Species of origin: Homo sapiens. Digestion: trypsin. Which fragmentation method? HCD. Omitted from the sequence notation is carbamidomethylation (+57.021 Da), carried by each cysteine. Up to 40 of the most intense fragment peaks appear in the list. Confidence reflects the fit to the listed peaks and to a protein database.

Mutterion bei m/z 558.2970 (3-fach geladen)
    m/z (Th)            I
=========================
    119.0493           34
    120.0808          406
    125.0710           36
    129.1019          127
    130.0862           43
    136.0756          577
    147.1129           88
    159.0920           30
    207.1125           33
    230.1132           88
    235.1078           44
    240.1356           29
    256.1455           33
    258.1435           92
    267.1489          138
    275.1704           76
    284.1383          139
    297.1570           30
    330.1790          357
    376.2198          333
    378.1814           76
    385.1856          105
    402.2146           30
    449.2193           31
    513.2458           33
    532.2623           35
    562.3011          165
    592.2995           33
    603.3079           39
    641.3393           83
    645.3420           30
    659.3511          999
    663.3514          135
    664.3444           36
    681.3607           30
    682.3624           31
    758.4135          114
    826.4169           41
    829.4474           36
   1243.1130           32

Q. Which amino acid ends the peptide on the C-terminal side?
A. Lysine, i.e. K.

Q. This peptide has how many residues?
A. It contains 14 residues.

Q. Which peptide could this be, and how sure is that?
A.
1. FFTLTAYAVPWTQK (prob. 0.99)

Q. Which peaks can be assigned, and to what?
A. 120.08 [imm. F], 129.10 [y1-H2O], 130.09 [y1-NH3], 136.08 [imm. Y], 147.11 [y1], 159.09 [imm. W], 207.11 [internal AY-CO], 230.11 [internal TQ], 235.11 [internal AY], 256.15 [internal PW-CO], 258.14 [y2-NH3], 267.15 [a2], 275.17 [y2], 284.14 [internal PW], 330.18 [y5++], 376.22 [y3], 378.18 [b3-H2O], 385.19 [internal PWT], 513.25 [internal PWTQ], 562.30 [y4], 641.34 [y5-H2O], 659.35 [y5], 663.35 [b6-H2O], 681.36 [b6], 758.41 [y6], 826.42 [b7-H2O], 829.45 [y7]

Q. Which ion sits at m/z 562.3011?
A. The ion at m/z 562.3011 is y4, corresponding to the last 4 residues (WTQK), charge 1+.